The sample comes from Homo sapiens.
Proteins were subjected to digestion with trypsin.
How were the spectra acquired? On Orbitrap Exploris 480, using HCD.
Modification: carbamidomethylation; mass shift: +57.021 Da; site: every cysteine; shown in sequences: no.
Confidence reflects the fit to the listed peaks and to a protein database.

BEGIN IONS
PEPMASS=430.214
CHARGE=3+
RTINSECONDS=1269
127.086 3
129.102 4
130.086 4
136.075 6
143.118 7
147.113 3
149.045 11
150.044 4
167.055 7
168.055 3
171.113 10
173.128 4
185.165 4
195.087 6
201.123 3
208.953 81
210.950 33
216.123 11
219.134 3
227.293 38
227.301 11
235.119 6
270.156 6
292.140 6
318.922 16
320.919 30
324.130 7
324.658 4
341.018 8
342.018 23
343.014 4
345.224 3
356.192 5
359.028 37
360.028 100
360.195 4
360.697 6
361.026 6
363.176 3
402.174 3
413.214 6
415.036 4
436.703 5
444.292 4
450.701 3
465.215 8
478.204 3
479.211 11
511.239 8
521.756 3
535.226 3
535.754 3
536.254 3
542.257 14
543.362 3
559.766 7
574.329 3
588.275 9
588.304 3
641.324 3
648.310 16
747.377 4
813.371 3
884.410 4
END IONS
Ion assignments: a2 (143.118) | b2 (171.113) | y2-H2O (201.123) | y2 (219.134) | b7^2+ (324.658) | y3 (356.192) | y4 (413.214) | y10^2+ (511.239) | b11^2+ (535.754) | b11^2+ isotope (536.254) | y5 (542.257) | y11^2+ (559.766) | y12^2+ (588.275) | y6 (641.324) | b7 (648.310) | b8 (747.377) | y8 (813.371) | y9 (884.410)
Proposed sequence: LGPHAGDVEGHLS [0.99]
Modified residues: none
Monoisotopic mass: 1287.6208 Da
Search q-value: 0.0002
Protein match: Apolipoprotein A-IV (APOA4, P06727)
Order not shown by the fragments: G6-D7, L12-S13